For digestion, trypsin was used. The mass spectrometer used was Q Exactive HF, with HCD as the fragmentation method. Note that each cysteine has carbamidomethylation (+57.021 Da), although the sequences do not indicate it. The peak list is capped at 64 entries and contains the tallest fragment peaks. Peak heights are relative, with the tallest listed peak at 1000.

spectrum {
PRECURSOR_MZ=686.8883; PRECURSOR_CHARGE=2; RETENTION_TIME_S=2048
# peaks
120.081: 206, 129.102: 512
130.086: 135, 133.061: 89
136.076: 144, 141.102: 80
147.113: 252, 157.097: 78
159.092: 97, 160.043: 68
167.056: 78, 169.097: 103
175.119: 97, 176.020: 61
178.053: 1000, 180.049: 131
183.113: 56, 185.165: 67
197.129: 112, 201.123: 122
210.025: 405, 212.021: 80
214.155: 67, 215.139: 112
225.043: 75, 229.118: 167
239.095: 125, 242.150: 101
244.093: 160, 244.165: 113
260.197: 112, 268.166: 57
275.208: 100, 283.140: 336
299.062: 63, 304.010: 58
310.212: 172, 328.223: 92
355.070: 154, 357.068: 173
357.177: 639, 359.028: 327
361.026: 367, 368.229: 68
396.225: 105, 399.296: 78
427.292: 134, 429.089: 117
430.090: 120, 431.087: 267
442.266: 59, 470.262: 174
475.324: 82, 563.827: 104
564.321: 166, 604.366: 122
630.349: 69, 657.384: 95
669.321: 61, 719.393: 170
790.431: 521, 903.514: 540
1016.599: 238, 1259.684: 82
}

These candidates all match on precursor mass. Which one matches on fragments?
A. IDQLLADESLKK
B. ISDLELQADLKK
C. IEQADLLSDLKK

A; IDQLLADESLKK.

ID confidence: confident
Ions assigned: 129.102: y1-18, 130.086: y1-17, 147.113: y1, 201.123: a2, 229.118: b2, 275.208: y2, 357.177: b3, 442.266: a4, 470.262: b4, 475.324: y4, 563.827: y10-18^2+, 564.321: y10-17^2+, 604.366: y5, 630.349: y11^2+, 719.393: y6, 790.431: y7, 903.514: y8, 1016.599: y9, 1259.684: y11